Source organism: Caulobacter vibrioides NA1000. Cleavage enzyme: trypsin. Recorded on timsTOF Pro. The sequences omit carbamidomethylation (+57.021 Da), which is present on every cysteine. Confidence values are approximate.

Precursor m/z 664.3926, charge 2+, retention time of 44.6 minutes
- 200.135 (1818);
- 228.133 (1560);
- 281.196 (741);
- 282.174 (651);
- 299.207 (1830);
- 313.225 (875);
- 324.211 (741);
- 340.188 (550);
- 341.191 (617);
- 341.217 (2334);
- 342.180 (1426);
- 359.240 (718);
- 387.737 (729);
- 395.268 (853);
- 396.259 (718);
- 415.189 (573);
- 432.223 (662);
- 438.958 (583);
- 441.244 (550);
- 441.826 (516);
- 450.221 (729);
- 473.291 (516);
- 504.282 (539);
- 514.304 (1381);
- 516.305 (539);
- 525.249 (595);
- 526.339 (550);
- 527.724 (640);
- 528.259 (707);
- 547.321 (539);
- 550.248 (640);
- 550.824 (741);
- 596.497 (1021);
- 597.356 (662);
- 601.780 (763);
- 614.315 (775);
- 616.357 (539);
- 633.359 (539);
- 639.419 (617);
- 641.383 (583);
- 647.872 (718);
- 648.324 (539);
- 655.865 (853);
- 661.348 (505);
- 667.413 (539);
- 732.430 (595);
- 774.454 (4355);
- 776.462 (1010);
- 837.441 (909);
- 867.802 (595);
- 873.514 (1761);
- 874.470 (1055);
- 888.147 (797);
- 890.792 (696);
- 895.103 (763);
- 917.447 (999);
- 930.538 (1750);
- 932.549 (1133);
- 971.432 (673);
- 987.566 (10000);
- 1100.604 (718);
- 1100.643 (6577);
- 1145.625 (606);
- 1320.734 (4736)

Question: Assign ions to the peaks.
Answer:
514.304 → y4
774.454 → y6
873.514 → y7
930.538 → y8
987.566 → y9
1100.643 → y10
550.824 → y10^2
228.133 → b2
341.217 → b3
667.413 → b7
340.188 → y3-18
313.225 → a3
639.419 → a7
655.865 → prec-17^2

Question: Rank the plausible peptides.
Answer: NILGGVIFREPI, very high

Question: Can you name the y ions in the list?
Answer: y4, y6, y7, y8, y9 and y10.

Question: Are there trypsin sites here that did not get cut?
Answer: 1 altogether: after R9.

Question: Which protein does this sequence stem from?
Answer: Isocitrate dehydrogenase [NADP] (CCNA_02607, A0A0H3C9I5), residues 101 to 112.

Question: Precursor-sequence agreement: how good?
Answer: The computed m/z is 664.3903; the error is therefore +3.5 ppm.